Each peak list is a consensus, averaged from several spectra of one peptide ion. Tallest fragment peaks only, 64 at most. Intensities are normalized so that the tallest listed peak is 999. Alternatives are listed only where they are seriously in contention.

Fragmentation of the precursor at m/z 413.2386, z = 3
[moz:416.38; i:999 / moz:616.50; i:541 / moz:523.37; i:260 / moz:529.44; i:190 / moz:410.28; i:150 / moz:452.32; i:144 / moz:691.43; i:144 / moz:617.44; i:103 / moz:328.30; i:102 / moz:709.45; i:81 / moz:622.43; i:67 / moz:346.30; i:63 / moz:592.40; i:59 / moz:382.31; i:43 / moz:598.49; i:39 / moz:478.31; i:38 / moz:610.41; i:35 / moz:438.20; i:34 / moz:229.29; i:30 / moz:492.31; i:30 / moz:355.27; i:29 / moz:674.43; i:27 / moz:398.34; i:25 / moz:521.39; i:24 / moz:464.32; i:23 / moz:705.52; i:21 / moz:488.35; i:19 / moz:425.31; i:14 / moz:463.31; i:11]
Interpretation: LSHNAVSIAGLR (probable, 90%)
Theoretical neutral mass: 1236.6939 Da
Backbone bonds with an ion: 5 of 11
Peak identities:
416.38 → y4
529.44 → y5
616.50 → y6
452.32 → b4
523.37 → b5
622.43 → b6
709.45 → b7
355.27 → b7^2
328.30 → y3-17
398.34 → y4-18
598.49 → y6-18
691.43 → b7-18
617.44 → y6+i

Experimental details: Biological source: Zea mays. Ion dissociation was performed by HCD. Fragment masses are of low resolution, good to about 0.5 m/z.